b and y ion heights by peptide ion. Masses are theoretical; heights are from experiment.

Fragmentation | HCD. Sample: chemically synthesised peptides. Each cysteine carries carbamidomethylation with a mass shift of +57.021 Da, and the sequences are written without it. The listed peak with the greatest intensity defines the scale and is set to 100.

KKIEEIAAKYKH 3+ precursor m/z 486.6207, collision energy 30
129.10/97 b2^2
156.08/100 y1
257.20/8 b2
284.17/3 y2
288.17/5 y4^2
323.69/10 y5^2
359.21/16 y6^2
370.28/3 b3
371.23/7 b6^2
406.75/4 b7^2
415.75/13 y7^2
447.24/14 y3
499.32/4 b4
544.79/10 y9^2
575.33/12 y4
587.85/14 b10^2
601.33/40 y10^2
628.37/15 b5
646.37/33 y5
651.89/30 b11^2
665.38/49 y11^2
717.40/24 y6
741.45/8 b6
812.49/5 b7
830.49/4 y7
883.52/10 b8
959.53/6 y8
1174.68/9 b10

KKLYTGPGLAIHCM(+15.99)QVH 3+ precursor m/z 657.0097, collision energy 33
129.10/55 b2^2
156.08/100 y1
192.11/1 y3^2
255.15/11 y2
257.20/16 b2
370.28/9 b3
383.20/2 y3
414.17/9 y6^2
470.71/2 y7^2
479.79/2 b9^2
506.23/2 y8^2
515.31/2 b10^2
530.24/4 y4
533.34/4 b4
562.77/1 y9^2
634.39/2 b5
639.81/9 y11^2
668.32/8 y12^2
690.27/10 y5
691.41/3 b6
718.84/6 y13^2
793.91/2 b14^2
800.37/4 y14^2
827.33/12 y6
845.49/4 b8
856.92/3 y15^2
857.94/4 b15^2
907.48/1 b16^2
940.41/4 y7
958.57/2 b9
1011.45/5 y8
1029.61/6 b10
1142.69/3 b11
1181.56/2 y10

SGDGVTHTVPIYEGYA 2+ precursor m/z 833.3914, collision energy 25
253.12/44 y2
310.14/21 y3
416.18/2 b5
439.18/15 y4
476.23/11 b10^2
532.77/8 b11^2
602.25/20 y5
614.30/25 b12^2
625.81/3 y11^2
654.28/5 b7
678.83/31 b13^2
707.34/68 b14^2
715.33/2 y6
755.33/11 b8
788.87/11 b15^2
812.38/45 y7
854.40/100 b9
911.45/2 y8
951.45/5 b10
1064.54/66 b11
1227.60/30 b12
1250.61/2 y11
1356.64/30 b13
1413.66/48 b14

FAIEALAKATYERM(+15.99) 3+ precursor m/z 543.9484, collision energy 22
166.05/2 y1
219.11/32 b2
332.20/6 b3
422.75/1 b8^2
451.20/1 y3
457.72/2 y7^2
461.24/3 b4
493.24/4 y8^2
508.79/1 b10^2
532.28/2 b5
549.78/10 y9^2
585.30/26 y10^2
614.26/4 y4
649.82/54 y11^2
706.37/100 y12^2
715.31/3 y5
732.90/2 b13^2
741.88/29 y13^2
786.35/4 y6

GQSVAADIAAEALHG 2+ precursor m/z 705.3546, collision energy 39
186.09/65 b2
213.10/100 y2
273.12/29 b3
326.18/31 y3
372.19/3 b4
397.22/21 y4
443.22/3 b5
526.26/12 y5
597.30/11 y6
668.34/11 y7
781.42/7 y8
896.45/6 y9
967.48/5 y10
1038.52/7 y11
1137.59/2 y12
1224.62/2 y13

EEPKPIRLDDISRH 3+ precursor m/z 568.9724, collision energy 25
259.09/25 b2
611.34/100 y10^2
723.91/100 y12^2

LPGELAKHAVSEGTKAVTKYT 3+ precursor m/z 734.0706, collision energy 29
120.07/33 y1
211.14/27 b2
283.13/100 y2
397.21/53 b4
411.22/27 y3
459.26/30 b9^2
484.77/17 y9^2
508.80/53 b10^2
510.29/13 b5
512.27/40 y4
552.31/13 b11^2
581.33/17 b6
592.81/20 y11^2
611.34/20 y5
616.84/33 b12^2
642.35/27 y12^2
645.35/20 b13^2
677.86/33 y13^2
682.38/40 y6
695.87/20 b14^2
746.39/27 y14^2
759.92/27 b15^2
795.44/27 b16^2
810.44/17 y15^2
844.97/53 b17^2
845.96/37 y16^2
895.49/30 b18^2
902.50/40 y17^2
917.52/13 b9
959.54/73 b19^2
968.54/17 y9
995.53/93 y19^2
1041.07/20 b20^2
1044.06/30 y20^2
1184.62/40 y11

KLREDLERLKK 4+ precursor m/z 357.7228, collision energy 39
130.10/29 y3^3
147.11/75 y1
242.19/29 b2
275.21/17 y2
388.29/12 y3
393.76/4 y6^2
398.29/33 b3
427.93/8 b10^3
433.93/12 y10^3
442.75/46 b7^2
520.80/29 b8^2
527.33/54 b4
544.39/12 y4
577.34/100 b9^2
673.44/25 y5
884.48/38 b7

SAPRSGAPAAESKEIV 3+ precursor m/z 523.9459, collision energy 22
118.09/46 y1
159.08/27 b2
231.17/7 y2
314.16/7 b7^2
352.69/4 y6^2
362.69/44 b8^2
388.21/17 y7^2
398.21/55 b9^2
433.73/40 b10^2
472.26/100 y9^2
488.31/6 y4
498.25/15 b11^2
499.26/1 b5
507.78/1 y10^2
541.76/3 b12^2
556.28/2 b6
575.34/31 y5
605.81/4 b13^2
627.32/75 b7
657.85/1 y13^2
670.33/71 b14^2
704.38/34 y6
706.38/78 y14^2
726.88/98 b15^2
775.42/31 y7
795.41/21 b9
846.46/11 y8
866.45/7 b10
943.51/3 y9
995.49/2 b11

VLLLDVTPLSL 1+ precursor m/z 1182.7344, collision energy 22
429.27/37 y4
530.32/39 y5
554.35/13 b5
629.39/5 y6
653.42/30 b6
744.41/5 y7
754.47/100 b7
851.52/7 b8
857.50/6 y8
964.61/24 b9
970.58/6 y9
1051.64/36 b10

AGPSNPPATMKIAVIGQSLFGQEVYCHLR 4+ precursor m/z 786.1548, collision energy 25
175.12/4 y1
427.19/17 b5
654.81/4 y10^2
748.36/8 y5
847.42/38 y6
873.46/17 y23^3
903.95/21 y15^2
905.81/100 y24^3
943.82/12 y25^3
953.49/12 y16^2
972.83/8 y26^3
989.00/8 y17^2
1045.55/8 y18^2
1161.55/8 y9

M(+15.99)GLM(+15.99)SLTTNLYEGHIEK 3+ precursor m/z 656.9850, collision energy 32
147.11/16 y1
205.06/20 b2
276.16/12 y2
292.16/2 y5^2
318.15/32 b3
356.68/1 y6^2
389.24/14 y3
438.22/14 y7^2
465.18/17 b4
494.76/6 y8^2
526.30/13 y4
551.78/3 y9^2
552.22/13 b5
583.32/50 y5
602.30/7 y10^2
652.83/4 y11^2
665.30/17 b6
709.37/1 y12^2
712.36/73 y6
752.89/3 y13^2
766.35/11 b7
826.40/4 y14^2
867.40/4 b8
875.43/100 y7
981.44/13 b9
988.51/24 y8
1094.52/5 b10
1102.55/18 y9
1203.60/11 y10
1304.65/6 y11
1417.73/1 y12
1504.76/1 y13

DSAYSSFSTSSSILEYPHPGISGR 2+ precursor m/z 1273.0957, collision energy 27
232.14/7 y2
274.10/8 b3
319.17/15 y3
586.33/100 y6
820.44/96 y8
967.98/14 y18^2
983.51/71 y9
1011.50/20 y19^2
1055.02/28 y20^2
1112.55/27 y10
1136.55/26 y21^2
1172.07/7 y22^2
1215.58/66 y23^2
1225.63/38 y11
1425.75/17 y13
1512.78/16 y14
1562.69/13 b15
1599.81/14 y15
1700.86/17 y16
1787.89/16 y17
1934.96/8 y18
1959.86/32 b18